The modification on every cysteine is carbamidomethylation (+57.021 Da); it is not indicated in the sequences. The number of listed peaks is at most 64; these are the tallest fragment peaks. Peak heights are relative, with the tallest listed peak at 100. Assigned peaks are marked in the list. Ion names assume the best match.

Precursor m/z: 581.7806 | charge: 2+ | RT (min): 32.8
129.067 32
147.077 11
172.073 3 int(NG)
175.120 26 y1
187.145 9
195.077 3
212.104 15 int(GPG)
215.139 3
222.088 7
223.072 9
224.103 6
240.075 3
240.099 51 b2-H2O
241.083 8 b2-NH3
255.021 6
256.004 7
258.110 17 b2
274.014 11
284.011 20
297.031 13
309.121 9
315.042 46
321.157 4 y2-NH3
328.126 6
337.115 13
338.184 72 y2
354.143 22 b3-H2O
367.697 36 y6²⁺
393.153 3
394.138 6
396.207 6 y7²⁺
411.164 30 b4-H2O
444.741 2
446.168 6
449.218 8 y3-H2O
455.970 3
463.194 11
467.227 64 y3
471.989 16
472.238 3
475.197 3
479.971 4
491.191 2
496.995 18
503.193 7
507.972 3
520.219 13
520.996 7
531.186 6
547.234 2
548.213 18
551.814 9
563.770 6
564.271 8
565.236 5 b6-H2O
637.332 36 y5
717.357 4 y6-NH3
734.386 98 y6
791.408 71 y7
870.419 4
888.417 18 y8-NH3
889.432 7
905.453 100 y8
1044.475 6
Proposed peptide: EQNGPGLEYR - very strong, 99%
Molecular formula: C49H75N15O18 | Calculated mass: 1161.5415 Da | Precursor error: +4.5 ppm | Share of listed intensity explained: 64% | Source protein: Neural cell adhesion molecule L1-like protein (CHL1, O00533) | Protein positions: 739-748 | Organism: Homo sapiens

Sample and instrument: Source species: Homo sapiens. Fragmentation = HCD.